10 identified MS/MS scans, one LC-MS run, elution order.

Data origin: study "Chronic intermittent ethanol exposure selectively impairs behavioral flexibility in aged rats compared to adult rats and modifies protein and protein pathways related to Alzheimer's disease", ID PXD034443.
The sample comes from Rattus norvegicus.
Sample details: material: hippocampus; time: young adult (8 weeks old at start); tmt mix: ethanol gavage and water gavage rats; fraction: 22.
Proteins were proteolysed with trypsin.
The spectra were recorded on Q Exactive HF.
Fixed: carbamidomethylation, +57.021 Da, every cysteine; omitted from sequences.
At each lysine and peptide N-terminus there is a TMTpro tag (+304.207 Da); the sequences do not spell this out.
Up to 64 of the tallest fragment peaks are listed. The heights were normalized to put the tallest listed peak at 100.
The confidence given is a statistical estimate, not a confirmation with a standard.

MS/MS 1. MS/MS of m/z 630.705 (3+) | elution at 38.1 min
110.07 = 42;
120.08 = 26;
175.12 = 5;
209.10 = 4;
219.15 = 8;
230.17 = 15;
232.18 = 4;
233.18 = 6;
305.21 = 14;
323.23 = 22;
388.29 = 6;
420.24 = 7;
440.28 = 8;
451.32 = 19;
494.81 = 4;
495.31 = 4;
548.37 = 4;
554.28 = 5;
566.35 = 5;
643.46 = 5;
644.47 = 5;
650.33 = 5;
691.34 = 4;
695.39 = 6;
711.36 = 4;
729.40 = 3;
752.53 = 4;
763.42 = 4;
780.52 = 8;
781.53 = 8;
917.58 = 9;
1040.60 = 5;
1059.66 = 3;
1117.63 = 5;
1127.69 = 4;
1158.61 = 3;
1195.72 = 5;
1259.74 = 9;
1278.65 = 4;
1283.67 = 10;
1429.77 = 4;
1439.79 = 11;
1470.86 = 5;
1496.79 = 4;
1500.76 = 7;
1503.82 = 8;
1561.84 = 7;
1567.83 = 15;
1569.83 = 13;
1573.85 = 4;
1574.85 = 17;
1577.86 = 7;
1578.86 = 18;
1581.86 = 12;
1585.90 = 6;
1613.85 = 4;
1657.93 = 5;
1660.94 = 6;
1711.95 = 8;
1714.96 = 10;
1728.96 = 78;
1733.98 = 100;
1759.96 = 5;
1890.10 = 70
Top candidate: DETLKEDK
How sure: highly likely, 90%
Also possible: none found
Molecular formula: C64[13C]21H143N13[15N]6O27; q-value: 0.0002
Fragment annotation: 451.32 = y1; 566.35 = y2; 695.39 = y3; 1127.69 = y4; 1470.86 = y7; 420.24 = b1; 650.33 = b3; 763.42 = b4; 1195.72 = b5; 1439.79 = b7; 1890.10 = parent; 305.21 = cleaved tag

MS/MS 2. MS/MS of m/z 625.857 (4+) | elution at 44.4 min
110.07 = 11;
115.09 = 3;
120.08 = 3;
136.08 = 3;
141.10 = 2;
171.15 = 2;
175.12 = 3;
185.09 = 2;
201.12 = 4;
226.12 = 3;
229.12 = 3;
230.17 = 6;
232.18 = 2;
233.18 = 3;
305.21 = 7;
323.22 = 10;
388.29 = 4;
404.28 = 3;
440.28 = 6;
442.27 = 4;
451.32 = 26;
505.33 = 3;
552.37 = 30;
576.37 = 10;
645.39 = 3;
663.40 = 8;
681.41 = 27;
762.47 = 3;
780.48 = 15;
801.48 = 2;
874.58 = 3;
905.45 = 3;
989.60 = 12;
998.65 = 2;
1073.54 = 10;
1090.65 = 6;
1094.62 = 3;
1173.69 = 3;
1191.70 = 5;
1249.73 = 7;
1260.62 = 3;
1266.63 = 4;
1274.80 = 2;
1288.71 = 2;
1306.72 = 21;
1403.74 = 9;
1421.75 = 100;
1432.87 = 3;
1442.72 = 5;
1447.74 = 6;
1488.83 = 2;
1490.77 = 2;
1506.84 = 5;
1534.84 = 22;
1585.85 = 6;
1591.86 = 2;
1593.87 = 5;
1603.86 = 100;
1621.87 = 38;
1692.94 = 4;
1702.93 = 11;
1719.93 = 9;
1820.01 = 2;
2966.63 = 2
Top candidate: HKDTTDDLSVVETK
How sure: almost certain, 99%
Also possible: none found
Molecular formula: C90[13C]21H185N21[15N]6O36; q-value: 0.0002; Taxon: Rattus norvegicus
Fragment annotation: 451.32 = y1; 552.37 = y2; 681.41 = y3; 780.48 = y4; 442.27 = b1; 874.58 = b2; 989.60 = b3; 1090.65 = b4; 1191.70 = b5; 1306.72 = b6; 1421.75 = b7; 1534.84 = b8; 1621.87 = b9; 1820.01 = b11; 663.40 = y3-H2O; 762.47 = y4-H2O; 1173.69 = b5-H2O; 1288.71 = b6-H2O; 1403.74 = b7-H2O; 1603.86 = b9-H2O; 1702.93 = b10-H2O; 1506.84 = a8; 1593.87 = a9; 201.12 = LS internal; 229.12 = DL internal; 110.07 = Imm-H; 305.21 = cleaved tag

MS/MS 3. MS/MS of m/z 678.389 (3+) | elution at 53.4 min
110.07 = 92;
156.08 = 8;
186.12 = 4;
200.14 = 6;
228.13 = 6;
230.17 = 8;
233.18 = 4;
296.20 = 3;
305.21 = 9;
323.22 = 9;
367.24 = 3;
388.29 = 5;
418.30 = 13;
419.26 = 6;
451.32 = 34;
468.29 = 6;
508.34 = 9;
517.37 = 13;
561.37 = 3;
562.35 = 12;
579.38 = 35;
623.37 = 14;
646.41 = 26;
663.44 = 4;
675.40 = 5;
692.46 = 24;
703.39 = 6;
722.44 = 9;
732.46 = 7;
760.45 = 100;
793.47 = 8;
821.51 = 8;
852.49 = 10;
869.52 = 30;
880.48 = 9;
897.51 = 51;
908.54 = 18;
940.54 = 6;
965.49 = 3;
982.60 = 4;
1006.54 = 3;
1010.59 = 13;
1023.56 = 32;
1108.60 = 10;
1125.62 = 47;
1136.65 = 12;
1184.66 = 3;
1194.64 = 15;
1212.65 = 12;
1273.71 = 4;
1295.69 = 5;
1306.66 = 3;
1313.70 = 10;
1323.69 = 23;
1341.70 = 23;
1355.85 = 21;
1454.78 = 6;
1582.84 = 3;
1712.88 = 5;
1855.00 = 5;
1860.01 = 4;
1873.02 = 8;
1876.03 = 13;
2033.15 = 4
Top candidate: LVENHLDSEIQK
How sure: almost certain, 99%
Also possible: none found
Molecular formula: C77[13C]14H151N19[15N]4O28; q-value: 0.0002; Taxon: Rattus norvegicus
Fragment annotation: 451.32 = y1; 579.38 = y2; 692.46 = y3; 821.51 = y4; 908.54 = y5; 1023.56 = y6; 1136.65 = y7; 1273.71 = y8; 418.30 = b1; 517.37 = b2; 646.41 = b3; 760.45 = b4; 897.51 = b5; 1010.59 = b6; 1125.62 = b7; 1212.65 = b8; 1341.70 = b9; 1454.78 = b10; 1582.84 = b11; 561.37 = y2-H2O; 562.35 = y2-NH3; 1006.54 = y6-NH3; 880.48 = b5-NH3; 1108.60 = b7-NH3; 1194.64 = b8-H2O; 1323.69 = b9-H2O; 732.46 = a4; 869.52 = a5; 982.60 = a6; 1184.66 = a8; 1313.70 = a9; 2033.15 = parent; 110.07 = Imm-H; 305.21 = cleaved tag

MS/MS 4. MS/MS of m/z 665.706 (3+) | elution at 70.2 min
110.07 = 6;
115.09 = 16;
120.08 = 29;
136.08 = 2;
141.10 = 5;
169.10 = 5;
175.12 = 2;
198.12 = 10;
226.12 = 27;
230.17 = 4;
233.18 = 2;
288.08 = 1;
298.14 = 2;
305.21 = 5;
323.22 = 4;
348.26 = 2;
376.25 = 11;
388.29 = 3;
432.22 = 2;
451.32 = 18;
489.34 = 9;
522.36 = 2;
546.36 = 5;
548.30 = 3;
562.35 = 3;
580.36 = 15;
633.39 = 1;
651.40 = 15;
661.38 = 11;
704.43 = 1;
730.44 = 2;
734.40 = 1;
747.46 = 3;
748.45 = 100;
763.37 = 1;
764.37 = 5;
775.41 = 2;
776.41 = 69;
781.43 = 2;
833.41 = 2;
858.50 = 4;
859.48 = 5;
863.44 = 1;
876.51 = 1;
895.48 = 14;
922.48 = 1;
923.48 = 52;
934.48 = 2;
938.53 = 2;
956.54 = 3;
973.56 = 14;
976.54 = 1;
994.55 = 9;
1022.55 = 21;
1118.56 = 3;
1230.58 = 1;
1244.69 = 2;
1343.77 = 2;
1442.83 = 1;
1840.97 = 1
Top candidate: ALGDDFVPQPAEK
How sure: almost certain, 99%
Also possible: none found
Molecular formula: C78[13C]14H145N17[15N]4O27; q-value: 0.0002; Taxon: Rattus norvegicus
Fragment annotation: 451.32 = y1; 580.36 = y2; 651.40 = y3; 748.45 = y4; 876.51 = y5; 973.56 = y6; 376.25 = b1; 489.34 = b2; 546.36 = b3; 661.38 = b4; 776.41 = b5; 923.48 = b6; 1022.55 = b7; 562.35 = y2-H2O; 633.39 = y3-H2O; 730.44 = y4-H2O; 858.50 = y5-H2O; 859.48 = y5-NH3; 956.54 = y6-NH3; 348.26 = a1; 895.48 = a6; 994.55 = a7; 141.10 = PA-CO internal; 169.10 = PA internal; 198.12 = PQ-CO internal; 226.12 = PQ internal; 288.08 = GDD internal; 298.14 = PAE internal; 120.08 = Imm-F; 305.21 = cleaved tag

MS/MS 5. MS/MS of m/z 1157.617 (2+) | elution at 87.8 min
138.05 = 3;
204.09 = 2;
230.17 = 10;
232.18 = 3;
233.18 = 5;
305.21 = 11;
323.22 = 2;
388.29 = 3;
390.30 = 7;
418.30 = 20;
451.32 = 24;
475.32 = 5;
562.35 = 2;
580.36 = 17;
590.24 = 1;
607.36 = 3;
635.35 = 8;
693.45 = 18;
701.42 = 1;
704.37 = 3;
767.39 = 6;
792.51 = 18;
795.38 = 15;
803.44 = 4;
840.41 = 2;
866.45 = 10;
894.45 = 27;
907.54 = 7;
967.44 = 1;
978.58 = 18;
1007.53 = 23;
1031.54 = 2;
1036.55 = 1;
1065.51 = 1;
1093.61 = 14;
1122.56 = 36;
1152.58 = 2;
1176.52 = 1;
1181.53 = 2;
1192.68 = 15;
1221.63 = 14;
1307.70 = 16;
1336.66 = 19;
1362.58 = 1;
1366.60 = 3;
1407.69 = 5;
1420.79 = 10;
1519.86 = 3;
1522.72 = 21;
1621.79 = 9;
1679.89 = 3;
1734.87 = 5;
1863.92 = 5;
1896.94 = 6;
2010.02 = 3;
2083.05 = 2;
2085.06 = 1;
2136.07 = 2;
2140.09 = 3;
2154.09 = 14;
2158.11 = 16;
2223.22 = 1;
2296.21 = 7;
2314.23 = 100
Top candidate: LGCCVIDVDADVLEK
How sure: almost certain, 99%
Also possible: none found
Molecular formula: C87[13C]14H170N20[15N]4O32S2; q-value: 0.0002; Taxon: Rattus norvegicus
Fragment annotation: 451.32 = y1; 580.36 = y2; 693.45 = y3; 792.51 = y4; 907.54 = y5; 978.58 = y6; 1093.61 = y7; 1192.68 = y8; 1307.70 = y9; 1420.79 = y10; 1519.86 = y11; 1679.89 = y12; 1896.94 = y14; 418.30 = b1; 475.32 = b2; 635.35 = b3; 795.38 = b4; 894.45 = b5; 1007.53 = b6; 1122.56 = b7; 1221.63 = b8; 1336.66 = b9; 1407.69 = b10; 1522.72 = b11; 1621.79 = b12; 1734.87 = b13; 1863.92 = b14; 562.35 = y2-H2O; 390.30 = a1; 607.36 = a3; 767.39 = a4; 866.45 = a5; 2314.23 = parent; 305.21 = cleaved tag

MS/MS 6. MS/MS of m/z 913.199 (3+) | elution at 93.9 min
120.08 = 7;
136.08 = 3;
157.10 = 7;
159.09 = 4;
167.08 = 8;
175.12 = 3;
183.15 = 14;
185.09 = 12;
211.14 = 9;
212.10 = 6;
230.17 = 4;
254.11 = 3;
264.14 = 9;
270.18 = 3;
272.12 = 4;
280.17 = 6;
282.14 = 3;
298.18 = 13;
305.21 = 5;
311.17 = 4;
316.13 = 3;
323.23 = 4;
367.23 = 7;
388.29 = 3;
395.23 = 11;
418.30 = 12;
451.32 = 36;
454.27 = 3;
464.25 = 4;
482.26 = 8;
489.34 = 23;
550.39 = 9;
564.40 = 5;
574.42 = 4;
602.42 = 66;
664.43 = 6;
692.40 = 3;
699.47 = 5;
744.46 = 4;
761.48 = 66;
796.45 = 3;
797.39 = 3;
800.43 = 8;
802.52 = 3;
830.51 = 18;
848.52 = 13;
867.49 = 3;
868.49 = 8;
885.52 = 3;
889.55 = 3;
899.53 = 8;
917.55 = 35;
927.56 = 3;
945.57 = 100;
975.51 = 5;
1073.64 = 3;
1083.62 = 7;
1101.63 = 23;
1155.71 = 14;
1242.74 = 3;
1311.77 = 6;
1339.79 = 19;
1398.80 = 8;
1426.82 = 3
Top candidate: LALPMSPSPLSPSPIPSPNVK
How sure: almost certain, 99%
Also possible: none found
Molecular formula: C113[13C]14H211N25[15N]4O34S; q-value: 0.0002; Taxon: Rattus norvegicus
Fragment annotation: 451.32 = y1; 550.39 = y2; 664.43 = y3; 761.48 = y4; 848.52 = y5; 945.57 = y6; 1155.71 = y8; 1242.74 = y9; 1339.79 = y10; 1426.82 = y11; 418.30 = b1; 489.34 = b2; 602.42 = b3; 699.47 = b4; 830.51 = b5; 917.55 = b6; 1101.63 = b8; 1311.77 = b10; 1398.80 = b11; 744.46 = y4-NH3; 927.56 = y6-H2O; 899.53 = b6-H2O; 1083.62 = b8-H2O; 574.42 = a3; 802.52 = a5; 889.55 = a6; 1073.64 = a8; 157.10 = SP-CO internal; 167.08 = SP-H2O internal; 183.15 = LP-CO internal; 185.09 = SP internal; 211.14 = LP internal; 212.10 = PN internal; 254.11 = SPS-H2O internal; 264.14 = PSP-H2O internal; 272.12 = SPS internal; 280.17 = SPL-H2O internal; 282.14 = PSP internal; 298.18 = SPL internal; 311.17 = PNV internal; 316.13 = PMS internal; 395.23 = PSPL internal; 482.26 = PSPLS internal; 305.21 = cleaved tag

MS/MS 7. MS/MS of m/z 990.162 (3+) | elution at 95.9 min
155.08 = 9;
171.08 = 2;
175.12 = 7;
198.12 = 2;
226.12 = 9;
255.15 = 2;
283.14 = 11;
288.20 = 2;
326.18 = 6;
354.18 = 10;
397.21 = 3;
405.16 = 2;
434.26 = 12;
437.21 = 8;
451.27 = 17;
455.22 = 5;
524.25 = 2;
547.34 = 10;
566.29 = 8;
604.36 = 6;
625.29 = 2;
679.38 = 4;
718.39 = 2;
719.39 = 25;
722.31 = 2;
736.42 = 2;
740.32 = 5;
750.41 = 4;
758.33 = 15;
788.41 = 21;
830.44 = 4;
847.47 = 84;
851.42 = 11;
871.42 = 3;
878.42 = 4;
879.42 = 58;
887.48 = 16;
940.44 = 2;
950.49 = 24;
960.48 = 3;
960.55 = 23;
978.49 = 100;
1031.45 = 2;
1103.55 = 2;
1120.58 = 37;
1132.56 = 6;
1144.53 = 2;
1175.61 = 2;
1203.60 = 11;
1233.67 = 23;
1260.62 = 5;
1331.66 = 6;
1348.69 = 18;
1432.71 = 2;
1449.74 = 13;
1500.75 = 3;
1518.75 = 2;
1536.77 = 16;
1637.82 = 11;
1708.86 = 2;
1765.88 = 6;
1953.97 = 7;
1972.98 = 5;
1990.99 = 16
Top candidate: EIGDCVPGAGATSTDLCLPALDYLR
How sure: almost certain, 99%
Also possible: none found
Molecular formula: C121[13C]7H207N31[15N]2O43S2; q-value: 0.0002
Fragment annotation: 175.12 = y1; 288.20 = y2; 451.27 = y3; 566.29 = y4; 679.38 = y5; 750.41 = y6; 847.47 = y7; 960.55 = y8; 1120.58 = y9; 1233.67 = y10; 1348.69 = y11; 1449.74 = y12; 1536.77 = y13; 1637.82 = y14; 1708.86 = y15; 1765.88 = y16; 1990.99 = y19; 434.26 = b1; 547.34 = b2; 604.36 = b3; 719.39 = b4; 879.42 = b5; 978.49 = b6; 1132.56 = b8; 1203.60 = b9; 1260.62 = b10; 1331.66 = b11; 1432.71 = b12; 830.44 = y7-NH3; 1103.55 = y9-NH3; 1518.75 = y13-H2O; 1972.98 = y19-H2O; 960.48 = b6-H2O; 851.42 = a5; 950.49 = a6; 1175.61 = a9; 155.08 = PG internal; 226.12 = PGA internal; 283.14 = PGAG internal; 354.18 = PGAGA internal; 397.21 = PALD internal; 405.16 = TSTD internal; 455.22 = PGAGAT internal

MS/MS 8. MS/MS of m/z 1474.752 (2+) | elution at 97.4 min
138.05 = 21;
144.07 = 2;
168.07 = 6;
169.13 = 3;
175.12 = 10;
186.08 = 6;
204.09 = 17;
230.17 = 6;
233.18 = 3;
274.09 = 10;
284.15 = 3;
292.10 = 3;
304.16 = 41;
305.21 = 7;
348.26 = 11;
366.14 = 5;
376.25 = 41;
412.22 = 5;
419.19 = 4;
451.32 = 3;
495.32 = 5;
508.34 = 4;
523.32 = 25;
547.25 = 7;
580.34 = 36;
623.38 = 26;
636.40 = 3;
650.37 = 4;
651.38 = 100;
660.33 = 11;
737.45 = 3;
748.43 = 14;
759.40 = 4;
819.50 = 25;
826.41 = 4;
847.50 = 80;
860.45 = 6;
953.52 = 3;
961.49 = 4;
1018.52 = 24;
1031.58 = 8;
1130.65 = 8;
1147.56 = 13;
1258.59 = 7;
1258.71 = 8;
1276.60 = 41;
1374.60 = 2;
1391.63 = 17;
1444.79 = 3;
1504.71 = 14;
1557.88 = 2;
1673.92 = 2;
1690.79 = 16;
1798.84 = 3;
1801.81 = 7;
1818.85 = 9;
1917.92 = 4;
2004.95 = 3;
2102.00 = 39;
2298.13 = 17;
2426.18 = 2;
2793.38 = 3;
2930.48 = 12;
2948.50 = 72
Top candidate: AFGAPVPSVQWLDEEGTTVLQDER
How sure: almost certain, 99%
Also possible: none found
Molecular formula: C125[13C]7H203N31[15N]2O43; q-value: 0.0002
Fragment annotation: 175.12 = y1; 304.16 = y2; 419.19 = y3; 547.25 = y4; 660.33 = y5; 759.40 = y6; 860.45 = y7; 961.49 = y8; 1018.52 = y9; 1147.56 = y10; 1276.60 = y11; 1391.63 = y12; 1504.71 = y13; 1690.79 = y14; 1818.85 = y15; 1917.92 = y16; 2004.95 = y17; 2102.00 = y18; 2298.13 = y20; 2426.18 = y22; 376.25 = b1; 523.32 = b2; 580.34 = b3; 651.38 = b4; 748.43 = b5; 847.50 = b6; 1031.58 = b8; 1130.65 = b9; 1258.71 = b10; 1444.79 = b11; 1557.88 = b12; 1258.59 = y11-H2O; 1374.60 = y12-NH3; 1801.81 = y15-NH3; 348.26 = a1; 495.32 = a2; 623.38 = a4; 819.50 = a6; 2948.50 = parent; 412.22 = PSVQ internal; 305.21 = cleaved tag

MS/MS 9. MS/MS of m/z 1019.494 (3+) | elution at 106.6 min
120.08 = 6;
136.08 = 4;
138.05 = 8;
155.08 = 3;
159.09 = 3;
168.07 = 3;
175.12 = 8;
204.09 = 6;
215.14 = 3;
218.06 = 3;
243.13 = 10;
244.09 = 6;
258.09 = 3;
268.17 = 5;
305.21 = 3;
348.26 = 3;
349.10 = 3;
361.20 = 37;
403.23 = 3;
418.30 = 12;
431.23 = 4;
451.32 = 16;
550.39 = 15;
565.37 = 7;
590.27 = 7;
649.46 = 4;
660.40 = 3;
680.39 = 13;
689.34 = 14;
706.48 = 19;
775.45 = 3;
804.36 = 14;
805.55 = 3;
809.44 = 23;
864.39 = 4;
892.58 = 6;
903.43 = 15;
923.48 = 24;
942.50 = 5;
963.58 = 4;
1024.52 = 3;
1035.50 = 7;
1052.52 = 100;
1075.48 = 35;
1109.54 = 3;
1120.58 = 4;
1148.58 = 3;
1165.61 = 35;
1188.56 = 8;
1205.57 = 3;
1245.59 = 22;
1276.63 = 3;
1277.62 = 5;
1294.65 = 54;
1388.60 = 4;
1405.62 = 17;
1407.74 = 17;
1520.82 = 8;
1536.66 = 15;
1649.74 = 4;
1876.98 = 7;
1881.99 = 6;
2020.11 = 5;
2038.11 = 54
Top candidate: IFDENELELLMCGLGDVDVNDWR
How sure: almost certain, 99%
Also possible: none found
Molecular formula: C127[13C]7H207N31[15N]2O44S2; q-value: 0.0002
Fragment annotation: 175.12 = y1; 361.20 = y2; 590.27 = y4; 689.34 = y5; 804.36 = y6; 903.43 = y7; 1075.48 = y9; 1188.56 = y10; 1245.59 = y11; 1405.62 = y12; 1536.66 = y13; 1649.74 = y14; 418.30 = b1; 565.37 = b2; 680.39 = b3; 809.44 = b4; 923.48 = b5; 1052.52 = b6; 1165.61 = b7; 1294.65 = b8; 1407.74 = b9; 1520.82 = b10; 1388.60 = y12-NH3; 1035.50 = b6-NH3; 1148.58 = b7-NH3; 1276.63 = b8-H2O; 1277.62 = b8-NH3; 1024.52 = a6; 215.14 = EL-CO internal; 218.06 = CG internal; 243.13 = EL internal; 244.09 = EN internal; 349.10 = MCG internal; 120.08 = Imm-F; 159.09 = Imm-W; 305.21 = cleaved tag

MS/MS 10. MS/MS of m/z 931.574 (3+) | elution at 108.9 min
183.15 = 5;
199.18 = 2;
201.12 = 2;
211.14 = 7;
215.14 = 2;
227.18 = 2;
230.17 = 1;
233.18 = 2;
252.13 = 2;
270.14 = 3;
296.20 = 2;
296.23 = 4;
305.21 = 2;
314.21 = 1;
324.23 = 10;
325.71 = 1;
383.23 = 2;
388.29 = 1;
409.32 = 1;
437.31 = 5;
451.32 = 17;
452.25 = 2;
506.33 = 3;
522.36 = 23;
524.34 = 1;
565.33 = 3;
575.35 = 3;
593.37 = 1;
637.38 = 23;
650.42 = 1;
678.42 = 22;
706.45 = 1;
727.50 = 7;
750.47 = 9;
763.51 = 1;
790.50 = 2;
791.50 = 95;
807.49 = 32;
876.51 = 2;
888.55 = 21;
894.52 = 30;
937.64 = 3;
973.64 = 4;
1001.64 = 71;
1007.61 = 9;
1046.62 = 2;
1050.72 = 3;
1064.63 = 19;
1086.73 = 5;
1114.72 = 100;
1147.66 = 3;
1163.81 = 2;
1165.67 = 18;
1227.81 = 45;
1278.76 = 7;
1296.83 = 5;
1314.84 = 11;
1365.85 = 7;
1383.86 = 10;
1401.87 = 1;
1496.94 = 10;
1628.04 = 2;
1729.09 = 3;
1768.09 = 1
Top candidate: M[Oxidation]LILPLIISSLITGLSGLDAK
How sure: almost certain, 99%
Also possible: none found
Molecular formula: C116[13C]14H228N24[15N]4O35S; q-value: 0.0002
Fragment annotation: 451.32 = y1; 522.36 = y2; 637.38 = y3; 750.47 = y4; 807.49 = y5; 894.52 = y6; 1007.61 = y7; 1064.63 = y8; 1165.67 = y9; 1278.76 = y10; 452.25 = b1; 565.33 = b2; 678.42 = b3; 791.50 = b4; 888.55 = b5; 1001.64 = b6; 1114.72 = b7; 1227.81 = b8; 1314.84 = b9; 1401.87 = b10; 1628.04 = b12; 1729.09 = b13; 876.51 = y6-H2O; 1046.62 = y8-H2O; 1147.66 = y9-H2O; 727.50 = b4-CH4SO; 937.64 = b6-CH4SO; 1050.72 = b7-CH4SO; 1163.81 = b8-CH4SO; 1296.83 = b9-H2O; 1383.86 = b10-H2O; 1496.94 = b11-H2O; 1768.09 = b14-H2O; 650.42 = a3; 763.51 = a4; 973.64 = a6; 1086.73 = a7; 183.15 = LP-CO internal; 199.18 = LI-CO internal; 201.12 = IS internal; 211.14 = LP internal; 215.14 = IT internal; 227.18 = LI internal; 296.20 = IIS-H2O internal; 314.21 = IIS internal; 324.23 = ILP internal; 437.31 = LILP internal; 524.34 = PLIIS internal; 305.21 = cleaved tag